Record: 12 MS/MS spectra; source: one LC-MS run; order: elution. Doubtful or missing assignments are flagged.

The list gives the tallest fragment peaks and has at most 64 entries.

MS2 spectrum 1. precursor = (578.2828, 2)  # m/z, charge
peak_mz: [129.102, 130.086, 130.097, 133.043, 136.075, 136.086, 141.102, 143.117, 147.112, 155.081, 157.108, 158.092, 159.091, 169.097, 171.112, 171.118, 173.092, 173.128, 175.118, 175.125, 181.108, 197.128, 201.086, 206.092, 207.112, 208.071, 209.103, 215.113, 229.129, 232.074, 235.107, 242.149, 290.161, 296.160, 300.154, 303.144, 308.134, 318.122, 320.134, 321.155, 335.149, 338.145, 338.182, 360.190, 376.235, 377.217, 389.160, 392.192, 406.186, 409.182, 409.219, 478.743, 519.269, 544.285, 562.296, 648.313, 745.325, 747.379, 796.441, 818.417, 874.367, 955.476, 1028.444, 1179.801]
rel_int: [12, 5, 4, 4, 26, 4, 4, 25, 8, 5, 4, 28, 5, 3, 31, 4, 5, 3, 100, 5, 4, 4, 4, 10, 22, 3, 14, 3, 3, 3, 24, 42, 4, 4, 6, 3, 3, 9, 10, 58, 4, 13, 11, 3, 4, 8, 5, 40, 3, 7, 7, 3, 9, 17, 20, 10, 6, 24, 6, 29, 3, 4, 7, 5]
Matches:
  [+26.0157]-SSHAVELAC[+57.0215]R (fair)
Peak labels:
- 133.043: Imm-C(cam)
- 157.108: y1-H2O
- 158.092: y1-NH3
- 173.092: a2
- 175.118: y1
- 201.086: b2
- 300.154: AVE internal
- 318.122: y2-NH3
- 320.134: b3-H2O
- 335.149: y2
- 338.145: b3
- 389.160: y3-NH3
- 406.186: y3
- 409.182: b4
- 519.269: y4
- 648.313: y5
- 747.379: y6
- 818.417: y7
- 955.476: y8

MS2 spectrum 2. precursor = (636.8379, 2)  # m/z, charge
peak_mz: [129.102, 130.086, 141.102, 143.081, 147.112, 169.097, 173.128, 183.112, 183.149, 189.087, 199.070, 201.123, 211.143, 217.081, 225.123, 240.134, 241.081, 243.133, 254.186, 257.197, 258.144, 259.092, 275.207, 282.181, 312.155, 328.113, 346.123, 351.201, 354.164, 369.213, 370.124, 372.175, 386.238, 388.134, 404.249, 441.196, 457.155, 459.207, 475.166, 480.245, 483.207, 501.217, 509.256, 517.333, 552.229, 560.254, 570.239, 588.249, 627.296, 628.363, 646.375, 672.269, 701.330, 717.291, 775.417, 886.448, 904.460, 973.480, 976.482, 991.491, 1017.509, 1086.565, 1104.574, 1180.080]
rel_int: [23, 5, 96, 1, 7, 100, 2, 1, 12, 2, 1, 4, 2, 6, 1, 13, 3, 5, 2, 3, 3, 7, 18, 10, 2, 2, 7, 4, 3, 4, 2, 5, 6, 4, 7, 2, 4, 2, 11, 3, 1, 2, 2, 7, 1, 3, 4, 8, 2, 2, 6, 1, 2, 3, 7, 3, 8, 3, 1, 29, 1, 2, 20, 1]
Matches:
  [+26.0157]-AALSEEELEKK (good)
Peak labels:
- 129.102: y1-H2O
- 130.086: y1-NH3
- 141.102: a2
- 147.112: y1
- 169.097: b2
- 173.128: LS-CO internal
- 183.112: LS-H2O internal
- 189.087: SE-CO internal
- 199.070: SE-H2O internal
- 201.123: LS internal
- 217.081: SE internal
- 225.123: EL-H2O internal
- 240.134: EK-H2O internal
- 241.081: EE-H2O internal
- 243.133: EL internal
- 254.186: a3
- 257.197: y2-H2O
- 258.144: EK internal
- 259.092: EE internal
- 275.207: y2
- 282.181: b3
- 328.113: SEE-H2O internal
- 346.123: SEE internal
- 351.201: b4-H2O
- 354.164: EEL-H2O internal
- 369.213: b4
- 370.124: EEE-H2O internal
- 372.175: EEL internal
- 386.238: y3-H2O
- 388.134: EEE internal
- 404.249: y3
- 459.207: LSEE internal
- 475.166: SEEE internal
- 480.245: b5-H2O
- 501.217: EEEL internal
- 517.333: y4
- 627.296: b6
- 628.363: y5-H2O
- 646.375: y5
- 775.417: y6
- 886.448: y7-H2O
- 904.460: y7
- 973.480: y8-H2O
- 991.491: y8
- 1086.565: y9-H2O
- 1104.574: y9

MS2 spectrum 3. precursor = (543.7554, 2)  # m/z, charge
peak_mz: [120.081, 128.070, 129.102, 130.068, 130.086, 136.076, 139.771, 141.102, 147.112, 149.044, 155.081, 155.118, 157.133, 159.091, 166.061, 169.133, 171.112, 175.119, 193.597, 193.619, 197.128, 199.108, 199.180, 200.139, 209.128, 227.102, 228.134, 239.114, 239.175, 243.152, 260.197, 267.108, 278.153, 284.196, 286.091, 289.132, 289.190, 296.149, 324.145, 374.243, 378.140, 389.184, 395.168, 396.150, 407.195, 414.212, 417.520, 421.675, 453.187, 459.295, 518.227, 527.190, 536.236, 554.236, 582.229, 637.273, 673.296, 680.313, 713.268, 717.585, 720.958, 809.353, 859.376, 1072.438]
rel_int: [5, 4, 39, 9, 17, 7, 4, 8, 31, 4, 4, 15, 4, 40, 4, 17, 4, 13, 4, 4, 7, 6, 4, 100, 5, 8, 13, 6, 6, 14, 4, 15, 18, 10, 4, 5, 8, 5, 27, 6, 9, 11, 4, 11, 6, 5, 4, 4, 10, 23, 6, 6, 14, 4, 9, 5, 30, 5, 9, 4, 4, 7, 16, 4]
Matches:
  [+57.0215]-GLWHEEMK (fair)
Peak labels:
- 129.102: y1-H2O
- 130.086: y1-NH3
- 147.112: y1
- 159.091: Imm-W
- 200.139: a2
- 228.134: b2
- 239.114: HE-CO internal
- 267.108: HE internal
- 278.153: y2
- 296.149: WH-CO internal
- 324.145: WH internal
- 378.140: HEE-H2O internal
- 389.184: y3-H2O
- 396.150: HEE internal
- 407.195: y3
- 414.212: b3
- 421.675: y6-NH3 2+
- 453.187: WHE internal
- 518.227: y4-H2O
- 527.190: HEEM internal
- 536.236: y4
- 582.229: WHEE internal
- 673.296: y5
- 680.313: b5
- 809.353: b6
- 859.376: y6

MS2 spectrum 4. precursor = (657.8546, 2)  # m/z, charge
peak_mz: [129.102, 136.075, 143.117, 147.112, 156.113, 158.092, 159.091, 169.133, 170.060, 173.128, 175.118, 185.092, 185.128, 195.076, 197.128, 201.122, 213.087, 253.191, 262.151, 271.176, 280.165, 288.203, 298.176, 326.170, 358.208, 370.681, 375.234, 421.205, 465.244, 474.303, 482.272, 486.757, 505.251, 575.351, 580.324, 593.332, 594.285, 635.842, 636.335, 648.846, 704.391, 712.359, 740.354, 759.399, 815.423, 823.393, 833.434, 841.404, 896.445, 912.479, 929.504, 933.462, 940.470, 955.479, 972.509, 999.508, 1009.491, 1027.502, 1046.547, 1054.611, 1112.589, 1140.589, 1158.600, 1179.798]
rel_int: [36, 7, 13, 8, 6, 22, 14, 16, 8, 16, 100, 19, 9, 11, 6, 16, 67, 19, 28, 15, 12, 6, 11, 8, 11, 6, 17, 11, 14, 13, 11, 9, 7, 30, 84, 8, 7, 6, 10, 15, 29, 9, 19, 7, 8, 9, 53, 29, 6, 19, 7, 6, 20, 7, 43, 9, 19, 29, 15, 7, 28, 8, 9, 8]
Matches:
  [+26.0157]-EGIREETVSLR (good)
Peak labels:
- 158.092: y1-NH3
- 173.128: TV-CO internal
- 175.118: y1
- 185.092: a2
- 195.076: b2-H2O
- 201.122: TV internal
- 213.087: b2
- 271.176: y2-NH3
- 288.203: y2
- 298.176: a3
- 326.170: b3
- 358.208: y3-NH3
- 370.681: b6 2+
- 375.234: y3
- 421.205: b7 2+
- 465.244: b4-NH3
- 474.303: y4
- 482.272: b4
- 486.757: y8-NH3 2+
- 505.251: b9-H2O 2+
- 575.351: y5
- 580.324: y10 2+
- 594.285: b5-NH3
- 648.846: parent-H2O 2+
- 704.391: y6
- 712.359: a6
- 740.354: b6
- 815.423: y7-H2O
- 823.393: b7-H2O
- 833.434: y7
- 841.404: b7
- 912.479: a8
- 940.470: b8
- 972.509: y8-NH3
- 999.508: a9
- 1009.491: b9-H2O
- 1027.502: b9
- 1112.589: a10
- 1140.589: b10

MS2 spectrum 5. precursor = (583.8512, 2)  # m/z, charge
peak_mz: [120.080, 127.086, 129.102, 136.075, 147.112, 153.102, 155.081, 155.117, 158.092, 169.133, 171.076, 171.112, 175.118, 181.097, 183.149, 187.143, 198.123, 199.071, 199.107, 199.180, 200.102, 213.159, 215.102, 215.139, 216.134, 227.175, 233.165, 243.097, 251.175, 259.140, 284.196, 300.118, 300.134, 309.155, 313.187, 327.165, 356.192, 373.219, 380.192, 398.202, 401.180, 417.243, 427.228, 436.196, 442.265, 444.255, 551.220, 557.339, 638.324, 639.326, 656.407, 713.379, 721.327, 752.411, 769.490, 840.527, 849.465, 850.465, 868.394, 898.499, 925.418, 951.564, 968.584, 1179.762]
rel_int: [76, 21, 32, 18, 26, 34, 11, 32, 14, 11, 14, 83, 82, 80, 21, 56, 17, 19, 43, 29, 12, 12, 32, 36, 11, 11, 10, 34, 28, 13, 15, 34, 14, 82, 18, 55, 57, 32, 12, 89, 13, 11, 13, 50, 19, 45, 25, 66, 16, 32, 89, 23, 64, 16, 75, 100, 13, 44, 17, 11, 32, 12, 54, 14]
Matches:
  [+26.0157]-ATQALVLAPTR (good)
Peak labels:
- 158.092: y1-NH3
- 171.112: a2
- 175.118: y1
- 181.097: b2-H2O
- 199.107: b2
- 200.102: QA internal
- 213.159: LV internal
- 259.140: y2-NH3
- 284.196: ALV internal
- 309.155: b3-H2O
- 313.187: QAL internal
- 327.165: b3
- 356.192: y3-NH3
- 373.219: y3
- 380.192: b4-H2O
- 398.202: b4
- 427.228: y4-NH3
- 444.255: y4
- 557.339: y5
- 656.407: y6
- 769.490: y7
- 840.527: y8
- 951.564: y9-NH3
- 968.584: y9

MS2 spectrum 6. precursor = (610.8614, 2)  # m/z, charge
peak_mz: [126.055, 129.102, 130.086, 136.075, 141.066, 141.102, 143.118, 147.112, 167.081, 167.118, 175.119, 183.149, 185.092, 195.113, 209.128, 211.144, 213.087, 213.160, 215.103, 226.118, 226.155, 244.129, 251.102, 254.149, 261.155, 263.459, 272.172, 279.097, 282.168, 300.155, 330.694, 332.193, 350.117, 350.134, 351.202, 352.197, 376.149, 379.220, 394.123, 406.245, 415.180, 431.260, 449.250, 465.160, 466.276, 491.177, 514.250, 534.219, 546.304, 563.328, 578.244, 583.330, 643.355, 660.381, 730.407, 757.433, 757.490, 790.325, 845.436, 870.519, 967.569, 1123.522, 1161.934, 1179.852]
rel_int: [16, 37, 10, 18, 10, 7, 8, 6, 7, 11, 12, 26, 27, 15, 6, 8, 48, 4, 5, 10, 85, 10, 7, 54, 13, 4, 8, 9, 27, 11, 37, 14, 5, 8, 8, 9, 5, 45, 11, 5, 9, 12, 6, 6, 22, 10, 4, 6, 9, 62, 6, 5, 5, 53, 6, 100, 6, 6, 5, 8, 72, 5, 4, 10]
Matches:
  [+26.0157]-NLPLPPPPPPR (good)
Peak labels:
- 141.066: b1
- 167.118: PP-CO internal
- 175.119: y1
- 183.149: LP-CO internal
- 195.113: PP internal
- 211.144: LP internal
- 226.155: a2
- 254.149: b2
- 272.172: y2
- 282.168: y5 2+
- 330.694: y6 2+
- 351.202: b3
- 352.197: y3-NH3
- 379.220: y7 2+
- 449.250: y4-NH3
- 466.276: y4
- 546.304: y5-NH3
- 563.328: y5
- 643.355: y6-NH3
- 660.381: y6
- 757.433: y7
- 870.519: y8
- 967.569: y9

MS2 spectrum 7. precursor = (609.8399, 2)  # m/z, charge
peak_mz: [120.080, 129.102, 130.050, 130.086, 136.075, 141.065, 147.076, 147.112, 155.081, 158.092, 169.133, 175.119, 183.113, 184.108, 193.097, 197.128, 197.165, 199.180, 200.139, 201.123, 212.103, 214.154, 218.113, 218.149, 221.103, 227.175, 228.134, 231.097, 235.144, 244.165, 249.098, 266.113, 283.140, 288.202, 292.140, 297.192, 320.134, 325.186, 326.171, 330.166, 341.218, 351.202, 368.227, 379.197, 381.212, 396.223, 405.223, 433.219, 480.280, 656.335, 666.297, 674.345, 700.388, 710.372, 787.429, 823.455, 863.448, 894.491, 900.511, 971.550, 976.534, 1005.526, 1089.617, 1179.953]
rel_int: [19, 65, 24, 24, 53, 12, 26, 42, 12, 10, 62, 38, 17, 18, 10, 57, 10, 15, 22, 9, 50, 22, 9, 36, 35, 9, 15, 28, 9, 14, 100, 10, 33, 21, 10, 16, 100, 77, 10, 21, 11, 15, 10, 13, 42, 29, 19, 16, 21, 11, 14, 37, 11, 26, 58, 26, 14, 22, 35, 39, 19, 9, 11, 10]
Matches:
  [+26.0157]-LGQALTEVYAK (good)
Peak labels:
- 129.102: y1-H2O
- 130.086: y1-NH3
- 136.075: Imm-Y
- 147.112: y1
- 169.133: a2
- 197.128: b2
- 200.139: y2-H2O
- 201.123: y2-NH3
- 218.149: y2
- 297.192: a3
- 325.186: b3
- 330.166: TEV internal
- 368.227: a4
- 379.197: b4-NH3
- 381.212: y3
- 396.223: b4
- 480.280: y4
- 710.372: y6
- 823.455: y7
- 894.491: y8
- 1005.526: y9-NH3

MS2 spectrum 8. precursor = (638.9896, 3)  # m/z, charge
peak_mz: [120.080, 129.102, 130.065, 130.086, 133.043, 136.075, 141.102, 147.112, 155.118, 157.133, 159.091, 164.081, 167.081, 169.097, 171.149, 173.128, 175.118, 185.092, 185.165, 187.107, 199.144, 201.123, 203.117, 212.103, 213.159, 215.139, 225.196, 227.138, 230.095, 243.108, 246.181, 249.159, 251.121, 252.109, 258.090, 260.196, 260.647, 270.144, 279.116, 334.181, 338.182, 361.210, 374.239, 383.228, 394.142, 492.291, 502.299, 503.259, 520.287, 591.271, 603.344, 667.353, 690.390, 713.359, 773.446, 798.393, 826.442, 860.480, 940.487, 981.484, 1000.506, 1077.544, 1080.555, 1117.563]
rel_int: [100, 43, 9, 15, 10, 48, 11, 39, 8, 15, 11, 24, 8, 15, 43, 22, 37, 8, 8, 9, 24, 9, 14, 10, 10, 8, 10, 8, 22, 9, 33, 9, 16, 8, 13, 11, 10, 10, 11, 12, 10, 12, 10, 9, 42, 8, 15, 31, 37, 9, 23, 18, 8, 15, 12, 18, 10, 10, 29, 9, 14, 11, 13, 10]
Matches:
  [+26.0157]-KDIHFMPC[+57.0215]SGLTGANIK (tentative)
  [+26.0157]-KDIHFMPC[+57.0215]SGLTGANLK (tentative)
Leucine and isoleucine cannot be told apart here.
Peak labels (best match):
- 120.080: Imm-F
- 129.102: y1-H2O
- 130.086: y1-NH3
- 133.043: Imm-C(cam)
- 147.112: y1
- 155.118: b1
- 243.108: GAN internal
- 260.196: y2
- 260.647: b4 2+
- 270.144: b2
- 334.181: b5 2+
- 374.239: y3
- 383.228: b3
- 492.291: a4
- 502.299: y5
- 503.259: b4-NH3
- 520.287: b4
- 603.344: y6
- 667.353: b5
- 773.446: y8
- 798.393: b6
- 860.480: y9
- 1117.563: y11

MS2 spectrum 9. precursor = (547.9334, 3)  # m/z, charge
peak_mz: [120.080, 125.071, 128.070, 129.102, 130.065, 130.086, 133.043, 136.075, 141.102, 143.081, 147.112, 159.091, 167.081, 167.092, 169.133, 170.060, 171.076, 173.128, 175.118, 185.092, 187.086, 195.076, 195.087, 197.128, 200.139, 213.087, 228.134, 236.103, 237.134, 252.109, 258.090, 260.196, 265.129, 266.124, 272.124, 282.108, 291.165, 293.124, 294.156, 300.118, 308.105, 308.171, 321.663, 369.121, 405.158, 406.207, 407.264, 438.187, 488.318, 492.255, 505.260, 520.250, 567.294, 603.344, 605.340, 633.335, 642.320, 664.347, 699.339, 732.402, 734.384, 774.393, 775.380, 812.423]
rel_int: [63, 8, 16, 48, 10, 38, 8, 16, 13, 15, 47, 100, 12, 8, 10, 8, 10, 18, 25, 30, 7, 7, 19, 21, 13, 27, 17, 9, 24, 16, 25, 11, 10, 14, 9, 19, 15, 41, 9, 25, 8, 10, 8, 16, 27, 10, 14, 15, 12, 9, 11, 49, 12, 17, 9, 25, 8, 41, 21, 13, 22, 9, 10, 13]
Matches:
  [+26.0157]-EGSIWNHQPC[+57.0215]FLK (good)
Peak labels:
- 120.080: Imm-F
- 128.070: a1
- 129.102: y1-H2O
- 130.086: y1-NH3
- 133.043: Imm-C(cam)
- 147.112: y1
- 159.091: Imm-W
- 185.092: a2
- 195.076: b2-H2O
- 213.087: b2
- 260.196: y2
- 272.124: a3
- 282.108: b3-H2O
- 300.118: b3
- 405.158: PC[+57.0215]F internal
- 407.264: y3
- 438.187: WNH internal
- 567.294: y4
- 664.347: y5
- 775.380: y6-NH3

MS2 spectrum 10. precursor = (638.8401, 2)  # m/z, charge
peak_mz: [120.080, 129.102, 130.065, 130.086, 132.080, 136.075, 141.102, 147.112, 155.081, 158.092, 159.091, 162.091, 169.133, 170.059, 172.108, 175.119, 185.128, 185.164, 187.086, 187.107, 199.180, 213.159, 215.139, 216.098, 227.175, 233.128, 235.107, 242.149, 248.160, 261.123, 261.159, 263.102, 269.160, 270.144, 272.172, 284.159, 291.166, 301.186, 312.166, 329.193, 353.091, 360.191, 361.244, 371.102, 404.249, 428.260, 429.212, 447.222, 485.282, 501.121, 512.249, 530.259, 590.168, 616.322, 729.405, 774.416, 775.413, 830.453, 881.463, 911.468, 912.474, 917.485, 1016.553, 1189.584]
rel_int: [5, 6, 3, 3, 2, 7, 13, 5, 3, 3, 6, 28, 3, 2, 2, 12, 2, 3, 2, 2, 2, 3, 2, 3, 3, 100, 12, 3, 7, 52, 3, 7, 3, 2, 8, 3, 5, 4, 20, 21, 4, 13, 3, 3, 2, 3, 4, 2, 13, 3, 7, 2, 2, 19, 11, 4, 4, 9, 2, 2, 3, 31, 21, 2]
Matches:
  [+26.0157]-AYVSTLMGVPGR (good)
Peak labels:
- 136.075: Imm-Y
- 155.081: PG internal
- 158.092: y1-NH3
- 175.119: y1
- 187.107: VS internal
- 215.139: TL internal
- 233.128: a2
- 261.123: b2
- 312.166: y3-NH3
- 329.193: y3
- 360.191: b3
- 428.260: y4
- 429.212: b4-H2O
- 447.222: b4
- 485.282: y5
- 530.259: b5-H2O
- 616.322: y6
- 729.405: y7
- 830.453: y8
- 917.485: y9
- 1016.553: y10

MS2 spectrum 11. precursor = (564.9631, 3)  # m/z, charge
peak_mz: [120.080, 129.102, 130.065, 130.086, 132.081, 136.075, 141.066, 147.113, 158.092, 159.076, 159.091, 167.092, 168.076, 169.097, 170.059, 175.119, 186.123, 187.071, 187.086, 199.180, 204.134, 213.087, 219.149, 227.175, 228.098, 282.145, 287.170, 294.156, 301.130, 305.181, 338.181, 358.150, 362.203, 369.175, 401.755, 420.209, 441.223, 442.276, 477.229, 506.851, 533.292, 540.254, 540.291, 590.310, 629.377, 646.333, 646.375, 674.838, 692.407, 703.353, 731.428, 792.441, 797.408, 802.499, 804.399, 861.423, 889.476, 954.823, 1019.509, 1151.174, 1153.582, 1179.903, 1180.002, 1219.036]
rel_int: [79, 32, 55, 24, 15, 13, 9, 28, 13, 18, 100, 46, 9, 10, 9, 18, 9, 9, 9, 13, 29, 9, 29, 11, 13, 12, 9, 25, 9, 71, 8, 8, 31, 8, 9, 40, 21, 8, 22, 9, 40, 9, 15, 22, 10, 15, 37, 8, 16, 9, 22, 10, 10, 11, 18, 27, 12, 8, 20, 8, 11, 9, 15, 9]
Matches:
  VFVH[+57.0215]YTGWLLDGTK (tentative)
  [+57.0215]-VFVHYTGWLLDGTK (speculative)
The site of the modification is ambiguous.
Peak labels (best match):
- 120.080: Imm-F
- 129.102: y1-H2O
- 130.086: y1-NH3
- 136.075: Imm-Y
- 141.066: TG-H2O internal
- 147.113: y1
- 159.076: TG internal
- 159.091: Imm-W
- 199.180: LL-CO internal
- 219.149: a2
- 227.175: LL internal
- 287.170: y3-H2O
- 294.156: VH[+57.0215] internal
- 305.181: y3
- 358.150: H[+57.0215]Y internal
- 420.209: y4
- 441.223: FVH[+57.0215] internal
- 533.292: y5
- 540.291: b4
- 646.375: y6
- 703.353: b5
- 797.408: y13 2+
- 804.399: b6
- 861.423: b7
- 889.476: y8
- 1153.582: y10

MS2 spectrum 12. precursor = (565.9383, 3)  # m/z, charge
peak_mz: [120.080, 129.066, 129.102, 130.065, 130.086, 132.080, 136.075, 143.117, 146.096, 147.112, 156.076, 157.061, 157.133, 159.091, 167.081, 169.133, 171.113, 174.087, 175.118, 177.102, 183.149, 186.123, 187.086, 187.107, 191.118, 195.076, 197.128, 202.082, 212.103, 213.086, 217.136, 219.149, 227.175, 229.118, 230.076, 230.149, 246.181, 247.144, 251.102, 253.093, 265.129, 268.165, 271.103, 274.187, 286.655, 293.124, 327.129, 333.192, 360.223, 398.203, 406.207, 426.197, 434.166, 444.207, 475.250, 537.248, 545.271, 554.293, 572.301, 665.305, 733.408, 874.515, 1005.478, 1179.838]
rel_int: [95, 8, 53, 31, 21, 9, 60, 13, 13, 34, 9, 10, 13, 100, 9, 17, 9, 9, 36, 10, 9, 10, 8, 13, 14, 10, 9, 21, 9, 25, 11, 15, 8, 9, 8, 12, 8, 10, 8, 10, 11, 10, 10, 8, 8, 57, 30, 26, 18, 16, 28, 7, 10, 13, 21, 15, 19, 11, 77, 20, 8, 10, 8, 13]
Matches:
  [+26.0157]-EHIMQMLQNPDWK (good)
Peak labels:
- 129.102: y1-H2O
- 130.086: y1-NH3
- 147.112: y1
- 159.091: Imm-W
- 265.129: a2
- 293.124: b2
- 327.129: NPD internal
- 333.192: y2
- 406.207: b3
- 537.248: b4
- 545.271: y4
- 665.305: b5

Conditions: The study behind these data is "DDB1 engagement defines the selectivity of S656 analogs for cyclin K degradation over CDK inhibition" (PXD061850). organism=Homo sapiens. OCI-AML5 cells treated with DMSO or 8 µM S656 for 5 h, lysed in Triton X-100 buffer, trypsin digested; Q Exactive HF with FAIMS stepping six compensation voltages, m/z 540-661 window; PEAKS X Pro and DEP analysis. The sample: strain: OCI-AML5; material: cells. The digest was prepared with trypsin. Instrument and fragmentation method: Q Exactive HF, HCD.